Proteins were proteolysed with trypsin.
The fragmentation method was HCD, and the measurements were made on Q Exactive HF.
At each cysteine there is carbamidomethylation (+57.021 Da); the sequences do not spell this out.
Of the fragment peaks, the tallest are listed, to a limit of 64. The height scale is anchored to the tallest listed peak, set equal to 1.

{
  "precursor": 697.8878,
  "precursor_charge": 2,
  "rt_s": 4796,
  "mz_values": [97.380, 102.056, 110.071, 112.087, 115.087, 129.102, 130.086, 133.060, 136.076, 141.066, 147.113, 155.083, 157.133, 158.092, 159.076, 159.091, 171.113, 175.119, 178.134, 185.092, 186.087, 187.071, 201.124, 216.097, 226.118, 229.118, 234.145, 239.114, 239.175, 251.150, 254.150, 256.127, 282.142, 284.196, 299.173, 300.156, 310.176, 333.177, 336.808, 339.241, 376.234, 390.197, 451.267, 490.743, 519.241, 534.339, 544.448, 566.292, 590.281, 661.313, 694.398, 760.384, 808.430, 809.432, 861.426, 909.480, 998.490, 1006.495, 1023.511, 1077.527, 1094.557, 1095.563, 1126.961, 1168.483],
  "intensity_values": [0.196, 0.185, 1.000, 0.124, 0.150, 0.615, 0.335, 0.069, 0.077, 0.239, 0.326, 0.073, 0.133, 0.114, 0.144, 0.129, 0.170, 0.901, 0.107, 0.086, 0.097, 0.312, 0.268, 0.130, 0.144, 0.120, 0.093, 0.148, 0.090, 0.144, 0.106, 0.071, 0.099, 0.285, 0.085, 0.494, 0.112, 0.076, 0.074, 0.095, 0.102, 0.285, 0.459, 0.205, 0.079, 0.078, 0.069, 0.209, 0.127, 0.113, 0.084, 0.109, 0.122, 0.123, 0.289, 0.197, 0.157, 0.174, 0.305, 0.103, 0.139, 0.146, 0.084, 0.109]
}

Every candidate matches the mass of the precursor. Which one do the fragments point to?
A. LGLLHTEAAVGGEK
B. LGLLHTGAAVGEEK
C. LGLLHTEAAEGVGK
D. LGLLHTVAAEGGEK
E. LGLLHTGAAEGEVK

LGLLHTVAAEGGEK, option D.

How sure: 99%
Annotation:
110.071: imm H
129.102: y1-H2O+
451.267: int. LHTV
130.086: y1-NH3+
147.113: y1+
861.426: y9+
390.197: y4+
284.196: b3+
490.743: y10-H2O++
102.056: imm E
171.113: b2+
998.490: y10+
1095.563: y11-NH3+ M+1
1094.557: y11-NH3+
590.281: y6+
661.313: y7+
760.384: y8+
519.241: y5+
534.339: b5+
333.177: y3+